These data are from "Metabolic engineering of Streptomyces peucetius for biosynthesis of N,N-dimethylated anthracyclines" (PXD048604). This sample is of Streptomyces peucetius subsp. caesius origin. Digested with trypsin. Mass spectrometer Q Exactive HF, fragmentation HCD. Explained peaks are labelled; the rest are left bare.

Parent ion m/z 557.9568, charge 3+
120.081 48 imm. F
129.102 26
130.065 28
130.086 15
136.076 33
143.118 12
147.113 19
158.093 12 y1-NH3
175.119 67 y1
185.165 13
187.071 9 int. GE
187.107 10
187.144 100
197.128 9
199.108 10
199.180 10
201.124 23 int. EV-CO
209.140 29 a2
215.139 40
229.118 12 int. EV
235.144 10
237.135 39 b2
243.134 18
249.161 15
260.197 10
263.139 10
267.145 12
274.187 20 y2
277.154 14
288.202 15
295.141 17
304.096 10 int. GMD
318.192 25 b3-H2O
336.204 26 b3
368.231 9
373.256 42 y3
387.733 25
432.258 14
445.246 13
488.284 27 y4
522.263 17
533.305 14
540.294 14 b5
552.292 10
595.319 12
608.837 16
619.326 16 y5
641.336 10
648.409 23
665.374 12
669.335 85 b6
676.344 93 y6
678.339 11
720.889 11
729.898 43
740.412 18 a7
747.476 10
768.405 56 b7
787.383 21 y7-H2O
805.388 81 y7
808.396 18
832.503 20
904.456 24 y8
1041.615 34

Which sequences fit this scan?
HVVFGEVVEGMDVVR
Certainty: 99%

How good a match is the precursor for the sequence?
Against the calculated m/z of 557.9556, the error is +2.1 ppm.

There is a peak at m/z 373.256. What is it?
What appears at m/z 373.256 is y3, namely the last 3 residues (VVR), charge 1+.

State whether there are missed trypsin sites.
No, none.

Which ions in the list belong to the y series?
y1, y2, y3, y4, y5, y6, y7 and y8.